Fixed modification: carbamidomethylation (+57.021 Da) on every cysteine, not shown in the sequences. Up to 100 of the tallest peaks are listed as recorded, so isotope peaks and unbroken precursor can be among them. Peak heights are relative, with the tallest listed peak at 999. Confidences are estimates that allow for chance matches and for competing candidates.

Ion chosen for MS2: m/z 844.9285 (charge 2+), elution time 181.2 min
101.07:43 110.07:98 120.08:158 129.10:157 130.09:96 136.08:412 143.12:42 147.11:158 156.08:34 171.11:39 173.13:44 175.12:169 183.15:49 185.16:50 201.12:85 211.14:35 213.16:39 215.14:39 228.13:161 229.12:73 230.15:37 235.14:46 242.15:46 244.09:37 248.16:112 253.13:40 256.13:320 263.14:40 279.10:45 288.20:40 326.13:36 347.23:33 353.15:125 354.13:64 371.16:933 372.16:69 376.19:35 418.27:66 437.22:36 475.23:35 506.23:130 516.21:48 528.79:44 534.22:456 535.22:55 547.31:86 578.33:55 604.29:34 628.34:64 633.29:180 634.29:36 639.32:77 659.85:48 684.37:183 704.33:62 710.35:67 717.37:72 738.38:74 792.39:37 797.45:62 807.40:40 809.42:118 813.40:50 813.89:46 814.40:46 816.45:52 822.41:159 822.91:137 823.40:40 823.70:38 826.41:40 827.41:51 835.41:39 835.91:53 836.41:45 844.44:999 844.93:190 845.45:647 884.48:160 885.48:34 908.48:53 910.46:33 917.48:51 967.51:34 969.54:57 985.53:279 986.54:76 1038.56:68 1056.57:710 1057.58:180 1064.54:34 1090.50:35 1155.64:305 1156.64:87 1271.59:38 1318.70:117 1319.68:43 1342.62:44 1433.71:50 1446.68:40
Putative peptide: [+27.9949]-NLDYVATSIHEAVTK (85%)
Molecular formula: C74H117N19O26
Theoretical neutral mass: 1687.8417 Da
Precursor mass error: +0.4 ppm
Bonds covered: 13 of 14
Order not fixed by the main ion series: N1-L2
Peak labels:
  147.11 y1
  248.16 y2
  347.23 y3
  418.27 y4
  547.31 y5
  684.37 y6
  797.45 y7
  884.48 y8
  985.53 y9
  1056.57 y10
  528.79 y10²⁺
  1155.64 y11
  578.33 y11²⁺
  1318.70 y12
  659.85 y12²⁺
  717.37 y13²⁺
  256.13 b2
  371.16 b3
  534.22 b4
  633.29 b5
  704.33 b6
  1271.59 b11
  1342.62 b12
  129.10 y1-H2O
  130.09 y1-NH3
  230.15 y2-H2O
  967.51 y9-H2O
  1038.56 y10-H2O
  353.15 b3-H2O
  354.13 b3-NH3
  516.21 b4-H2O
  228.13 a2
  506.23 a4
  844.93 prec²⁺
  143.12 int(VA-CO)
  171.11 int(VA)
  173.13 int(SI-CO)
  201.12 int(SI)
  229.12 int(LD)
  235.14 int(YV-CO)
  263.14 int(YV)
  279.10 int(DY)
  437.22 int(HEAV)
  110.07 immonium H
  136.08 immonium Y
  372.16 b3 M+1
  535.22 b4 M+1
  634.29 b5 M+1
  885.48 y8 M+1
  986.54 y9 M+1
  1057.58 y10 M+1
  1156.64 y11 M+1

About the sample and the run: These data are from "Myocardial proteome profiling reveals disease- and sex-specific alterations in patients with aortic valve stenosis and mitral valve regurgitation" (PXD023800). Sample from Homo sapiens. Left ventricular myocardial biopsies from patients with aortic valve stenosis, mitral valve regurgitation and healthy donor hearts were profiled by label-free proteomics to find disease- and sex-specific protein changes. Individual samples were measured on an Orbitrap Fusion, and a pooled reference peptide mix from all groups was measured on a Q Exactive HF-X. Sample conditions: run type: pooled QC; method: Q Exactive HF-X, label-free data-dependent acquisition, unfractionated. The peptides result from digestion with trypsin. The fragments were produced by HCD.